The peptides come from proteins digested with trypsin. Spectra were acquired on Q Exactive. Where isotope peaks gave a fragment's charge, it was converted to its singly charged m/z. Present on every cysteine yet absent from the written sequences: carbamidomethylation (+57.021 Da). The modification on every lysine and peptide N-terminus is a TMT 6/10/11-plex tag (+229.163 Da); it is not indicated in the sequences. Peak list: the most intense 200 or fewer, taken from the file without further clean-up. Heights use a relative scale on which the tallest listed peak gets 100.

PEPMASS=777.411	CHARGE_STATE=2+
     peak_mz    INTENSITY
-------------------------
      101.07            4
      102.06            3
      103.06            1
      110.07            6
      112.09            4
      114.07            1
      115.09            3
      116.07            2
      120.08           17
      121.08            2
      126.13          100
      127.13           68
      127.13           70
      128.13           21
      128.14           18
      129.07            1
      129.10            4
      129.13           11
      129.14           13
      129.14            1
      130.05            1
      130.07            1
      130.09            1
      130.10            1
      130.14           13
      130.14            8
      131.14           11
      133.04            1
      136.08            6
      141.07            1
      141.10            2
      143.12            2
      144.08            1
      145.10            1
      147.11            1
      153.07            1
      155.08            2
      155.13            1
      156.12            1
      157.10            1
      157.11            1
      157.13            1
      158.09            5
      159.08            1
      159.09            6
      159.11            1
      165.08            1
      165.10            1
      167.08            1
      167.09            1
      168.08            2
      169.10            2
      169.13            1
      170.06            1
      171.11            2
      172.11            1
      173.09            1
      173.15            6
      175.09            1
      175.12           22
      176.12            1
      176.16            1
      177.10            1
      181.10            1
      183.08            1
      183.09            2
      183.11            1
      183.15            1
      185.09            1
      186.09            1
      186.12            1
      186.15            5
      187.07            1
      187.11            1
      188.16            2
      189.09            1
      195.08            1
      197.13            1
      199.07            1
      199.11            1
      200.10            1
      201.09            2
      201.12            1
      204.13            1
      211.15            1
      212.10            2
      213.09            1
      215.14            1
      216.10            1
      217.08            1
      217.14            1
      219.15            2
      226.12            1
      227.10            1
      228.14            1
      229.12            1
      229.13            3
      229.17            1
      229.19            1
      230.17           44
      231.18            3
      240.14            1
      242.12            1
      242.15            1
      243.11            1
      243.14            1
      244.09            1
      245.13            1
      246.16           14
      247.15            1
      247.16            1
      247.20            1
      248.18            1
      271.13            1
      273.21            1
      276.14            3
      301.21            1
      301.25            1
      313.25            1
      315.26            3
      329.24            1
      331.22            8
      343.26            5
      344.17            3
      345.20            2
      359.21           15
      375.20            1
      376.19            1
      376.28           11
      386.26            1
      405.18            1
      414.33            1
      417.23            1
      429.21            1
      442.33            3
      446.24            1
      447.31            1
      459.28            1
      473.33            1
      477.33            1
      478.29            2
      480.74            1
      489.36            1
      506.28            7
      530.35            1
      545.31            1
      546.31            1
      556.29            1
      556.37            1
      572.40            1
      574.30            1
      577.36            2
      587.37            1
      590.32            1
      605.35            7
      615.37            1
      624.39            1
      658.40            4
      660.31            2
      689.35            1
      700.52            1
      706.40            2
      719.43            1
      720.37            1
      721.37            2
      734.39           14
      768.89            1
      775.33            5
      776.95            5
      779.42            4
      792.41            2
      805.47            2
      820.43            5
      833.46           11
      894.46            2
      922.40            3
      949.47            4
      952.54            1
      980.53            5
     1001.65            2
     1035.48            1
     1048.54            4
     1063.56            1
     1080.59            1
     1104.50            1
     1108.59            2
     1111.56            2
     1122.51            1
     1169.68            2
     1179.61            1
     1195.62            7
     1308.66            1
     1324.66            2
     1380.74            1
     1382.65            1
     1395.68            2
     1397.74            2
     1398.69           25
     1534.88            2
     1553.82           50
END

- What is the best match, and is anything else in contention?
  #1 EFVEVFQAEAR, very strong

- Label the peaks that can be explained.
    126.13 reporter ion
  127.13 reporter ion
  127.13 reporter ion
  1553.82 prec
  230.17 whole tag
  175.12 y1
  128.13 reporter ion
  128.14 reporter ion
  120.08 Imm-F
  359.21 b1
  734.39 b4
  246.16 y2
  130.14 reporter ion
  129.14 reporter ion
  833.46 b5
  131.14 reporter ion
  129.13 reporter ion
  130.14 reporter ion
  331.22 a1
  1195.62 y10
  605.35 b3
  506.28 b2
  820.43 y7
  980.53 b6
  158.09 y1-NH3
  1048.54 y9
  949.47 y8
  101.07 Imm-Q
  112.09 Imm-R-NH3
  102.06 Imm-E
  229.13 y2-NH3
  231.18 whole tag M+1
  721.37 y6
  577.36 a3
  1108.59 b7
  805.47 a5
  478.29 a2
  706.40 a4
  121.08 Imm-F M+1
  157.11 y1-H2O
  375.20 y3
  376.19 int(FVE)
  768.89 prec-NH3++
  1308.66 b9
  446.24 y4
  176.12 y1 M+1
  574.30 y5
  1179.61 b8
  429.21 y4-NH3
  556.29 y5-H2O
  952.54 a6
  247.16 y2 M+1
  129.14 reporter ion
  1080.59 a7